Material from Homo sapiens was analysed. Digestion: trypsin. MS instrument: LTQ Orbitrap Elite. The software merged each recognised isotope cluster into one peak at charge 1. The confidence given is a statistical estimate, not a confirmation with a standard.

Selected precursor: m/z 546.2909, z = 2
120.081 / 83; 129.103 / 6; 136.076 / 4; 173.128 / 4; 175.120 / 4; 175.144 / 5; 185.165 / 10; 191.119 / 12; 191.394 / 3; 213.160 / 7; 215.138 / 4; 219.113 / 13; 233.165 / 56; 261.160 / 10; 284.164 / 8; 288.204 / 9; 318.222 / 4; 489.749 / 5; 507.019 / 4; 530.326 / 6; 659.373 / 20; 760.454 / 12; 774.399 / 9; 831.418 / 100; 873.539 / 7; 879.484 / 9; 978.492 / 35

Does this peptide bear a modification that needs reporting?
No, none to report.

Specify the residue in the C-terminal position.
R, that is, arginine.

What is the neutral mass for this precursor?
Result 1090.567 Da; calc: (m/z − 1.00728) × 2.

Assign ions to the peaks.
175.120 = y1 | 288.204 = y2 | 530.326 = y4 | 659.373 = y5 | 774.399 = y6 | 831.418 = y7 | 978.492 = y8 | 489.749 = y8^2+ | 261.160 = b2 | 233.165 = a2 | 120.081 = imm(F)

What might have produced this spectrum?
LFGDELEIR (confidence 0.99)

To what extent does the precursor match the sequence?
Against the calculated m/z of 546.2902, the error is +1.3 ppm.

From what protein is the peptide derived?
Phenylalanine--tRNA ligase, mitochondrial (FARS2, O95363), residues 254 to 262.

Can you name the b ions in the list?
b2.